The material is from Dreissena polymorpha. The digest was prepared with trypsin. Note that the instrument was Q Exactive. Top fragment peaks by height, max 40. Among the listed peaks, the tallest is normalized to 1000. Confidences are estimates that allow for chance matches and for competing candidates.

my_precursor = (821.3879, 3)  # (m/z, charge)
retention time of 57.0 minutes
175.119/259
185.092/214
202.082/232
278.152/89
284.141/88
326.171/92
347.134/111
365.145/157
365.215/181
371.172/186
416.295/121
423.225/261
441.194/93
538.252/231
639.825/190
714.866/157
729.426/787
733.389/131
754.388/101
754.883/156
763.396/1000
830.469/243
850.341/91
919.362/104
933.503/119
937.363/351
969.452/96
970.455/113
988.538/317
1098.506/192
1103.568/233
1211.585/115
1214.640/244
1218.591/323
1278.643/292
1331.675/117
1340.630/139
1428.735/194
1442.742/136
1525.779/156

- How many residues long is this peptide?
  Number of residues: 22.

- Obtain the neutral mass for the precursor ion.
  Applying (m/z − 1.00728) × 3 yields 2461.142 Da.

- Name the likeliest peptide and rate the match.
  * SPWSNSYDPPLDDGTTPSEKLR (99%)

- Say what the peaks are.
  y1 = 175.119, b2 = 185.092, int PW = 284.141, int PLD = 326.171, y6 2+ = 365.215, b3 = 371.172, y3 = 416.295, int DPPL = 423.225, int PLDD = 441.194, int PPLDD = 538.252, y13 2+ = 714.866, y6 = 729.426, y14-H2O 2+ = 754.388, y14-NH3 2+ = 754.883, y14 2+ = 763.396, y7 = 830.469, b8-H2O = 919.362, b8 = 937.363, y9 = 988.538, y10 = 1103.568, y11 = 1218.591, y12 = 1331.675, y13 = 1428.735, y14 = 1525.779
Another precursor seems to contribute: NSYPTM(ox)TVNVELMK, charge 2, m/z 821.89; its peaks: b2 = 202.082, y2 = 278.152, b3 = 365.145, y6 = 733.389, y8 = 933.503, y11 = 1278.643